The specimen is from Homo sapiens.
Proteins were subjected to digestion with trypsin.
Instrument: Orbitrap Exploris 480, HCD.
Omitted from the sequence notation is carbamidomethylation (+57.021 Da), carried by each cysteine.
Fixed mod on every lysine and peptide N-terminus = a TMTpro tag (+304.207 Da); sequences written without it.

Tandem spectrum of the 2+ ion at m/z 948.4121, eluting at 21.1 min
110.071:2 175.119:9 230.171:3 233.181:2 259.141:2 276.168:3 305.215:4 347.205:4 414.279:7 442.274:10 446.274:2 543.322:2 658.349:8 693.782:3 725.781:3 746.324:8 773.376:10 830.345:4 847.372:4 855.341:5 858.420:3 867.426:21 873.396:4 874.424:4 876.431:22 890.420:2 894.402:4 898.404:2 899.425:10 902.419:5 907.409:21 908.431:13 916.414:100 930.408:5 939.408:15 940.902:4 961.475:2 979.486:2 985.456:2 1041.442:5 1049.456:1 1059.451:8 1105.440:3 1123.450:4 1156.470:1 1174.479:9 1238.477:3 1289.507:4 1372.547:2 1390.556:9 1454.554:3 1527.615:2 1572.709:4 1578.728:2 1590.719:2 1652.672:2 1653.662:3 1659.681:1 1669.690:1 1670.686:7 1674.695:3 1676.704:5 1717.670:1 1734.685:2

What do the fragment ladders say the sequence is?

The 2+ precursor ion, m/z 948.4121, has neutral mass 1894.810 Da.

Stepping through the y ions from the C-terminus, beginning from water plus a proton (19.018):
y1 175.119: +156.101 = R
y2 276.168: +101.049 = T
y3 347.205: +71.037 = A
y4 446.274: +99.069 = V
y(n) 746.324: +300.050 = an open gap
y(n) 847.372: +101.048 = T
y(n) 1123.450: +276.078 = a gap that fits E + M(+15.99) (order open)
y(n) 1238.477: +115.027 = D
y(n) 1454.554: +216.077 = a gap that fits D + T, or E + S (order open)
Beyond the last y ion, up to the whole peptide (MH+): 441.26 = H with the terminal +304.21

b-ion ladder, read starting at the N-terminus, from a single proton (1.007):
b1 442.274: +441.267 = H with the terminal +304.21
b2 543.322: +101.048 = T
b3 658.349: +115.027 = D
b4 773.376: +115.027 = D
b5 902.419: +129.043 = E
b6 1049.456: +147.037 = M(+15.99)

Combined: HTDDEM(+15.99)T<gap 300.050>VATR. These steps give only the mass of each gap.

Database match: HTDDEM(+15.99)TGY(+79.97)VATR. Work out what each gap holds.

GY(+79.97) weighs 300.051, for the gap of 300.050.
The whole peptide comes to 1894.809 Da, against 1894.810 measured.

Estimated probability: 0.99
Fragment matches: [(110.07, "immonium H"), (175.12, "y1"), (259.14, "y2-NH3"), (276.17, "y2"), (305.22, "cleaved tag"), (347.21, "y3"), (414.28, "a1"), (442.27, "b1"), (446.27, "y4"), (543.32, "b2"), (658.35, "b3"), (725.78, "b9 2+"), (746.32, "y6"), (773.38, "b4"), (830.35, "y7-NH3"), (847.37, "y7"), (874.42, "a5"), (899.43, "prec-H3PO4 2+"), (902.42, "b5"), (916.41, "prec-CH4SO 2+"), (930.41, "y8-CH4SO"), (939.41, "prec-H2O 2+"), (985.46, "b6-CH4SO"), (1049.46, "b6"), (1059.45, "y9-CH4SO"), (1105.44, "y9-H2O"), (1123.45, "y9"), (1174.48, "y10-CH4SO"), (1238.48, "y10"), (1289.51, "y11-CH4SO"), (1390.56, "y12-CH4SO"), (1454.55, "y12")]